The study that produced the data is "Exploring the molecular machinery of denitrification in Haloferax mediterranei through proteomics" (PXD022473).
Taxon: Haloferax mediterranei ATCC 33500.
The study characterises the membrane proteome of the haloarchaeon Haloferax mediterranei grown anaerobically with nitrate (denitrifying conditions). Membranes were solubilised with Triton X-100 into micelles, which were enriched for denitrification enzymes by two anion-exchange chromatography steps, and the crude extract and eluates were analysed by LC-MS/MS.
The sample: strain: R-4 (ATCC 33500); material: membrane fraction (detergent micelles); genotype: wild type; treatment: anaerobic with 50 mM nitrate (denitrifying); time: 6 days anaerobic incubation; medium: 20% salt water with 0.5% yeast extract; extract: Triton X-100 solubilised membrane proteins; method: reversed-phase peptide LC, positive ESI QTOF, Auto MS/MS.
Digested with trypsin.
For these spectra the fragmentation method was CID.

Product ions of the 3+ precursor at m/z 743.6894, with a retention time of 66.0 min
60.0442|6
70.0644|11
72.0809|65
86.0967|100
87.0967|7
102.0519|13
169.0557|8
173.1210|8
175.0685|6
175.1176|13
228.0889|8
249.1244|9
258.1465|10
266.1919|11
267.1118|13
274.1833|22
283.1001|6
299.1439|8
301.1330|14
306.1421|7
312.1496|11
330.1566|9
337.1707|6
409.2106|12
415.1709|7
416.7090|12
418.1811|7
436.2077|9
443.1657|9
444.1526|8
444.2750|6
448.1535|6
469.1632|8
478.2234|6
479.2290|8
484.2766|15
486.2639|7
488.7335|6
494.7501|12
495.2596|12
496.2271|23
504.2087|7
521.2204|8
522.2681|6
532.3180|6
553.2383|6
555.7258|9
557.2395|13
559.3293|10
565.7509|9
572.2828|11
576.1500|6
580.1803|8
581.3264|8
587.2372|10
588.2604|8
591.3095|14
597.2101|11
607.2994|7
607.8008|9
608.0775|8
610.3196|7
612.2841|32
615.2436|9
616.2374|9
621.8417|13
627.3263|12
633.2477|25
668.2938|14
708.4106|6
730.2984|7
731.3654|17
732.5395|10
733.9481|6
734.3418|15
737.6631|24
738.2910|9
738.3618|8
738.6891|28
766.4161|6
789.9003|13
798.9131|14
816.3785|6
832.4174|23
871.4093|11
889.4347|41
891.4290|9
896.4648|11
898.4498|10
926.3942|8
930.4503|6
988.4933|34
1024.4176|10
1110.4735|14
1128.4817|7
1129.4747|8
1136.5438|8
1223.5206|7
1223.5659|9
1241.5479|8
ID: SGSGQSEPPVDSIVGTGDDGIVR
ID confidence: very high, 99%
Modified residues: none | Elemental formula: C91H149N27O38 | Calculated monoisotopic mass: 2228.0557 Da | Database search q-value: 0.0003 | Protein: Oxidase (hcpB, I3R351) | Measured neutral mass: 2228.046 Da | Order not shown by the fragments: S1-S6, P9-S12, G17-D18, D19-I21
Interpreted peaks: 60.0442 -> a1, 70.0644 -> immonium P, 72.0809 -> immonium V, 86.0967 -> immonium L/I, 175.1176 -> y1, 258.1465 -> internal-VGT, 274.1833 -> y2, 416.7090 -> y8++, 494.7501 -> y10++, 504.2087 -> b6, 559.3293 -> y5, 615.2436 -> b7-H2O, 633.2477 -> b7, 730.2984 -> b8, 731.3654 -> y7, 789.9003 -> y16-H2O++, 798.9131 -> y16++, 832.4174 -> y8, 889.4347 -> y9, 898.4498 -> y18-NH3++, 988.4933 -> y10, 1024.4176 -> b11-NH3, 1110.4735 -> b12-H2O, 1128.4817 -> b12, 1223.5659 -> b13-H2O, 1241.5479 -> b13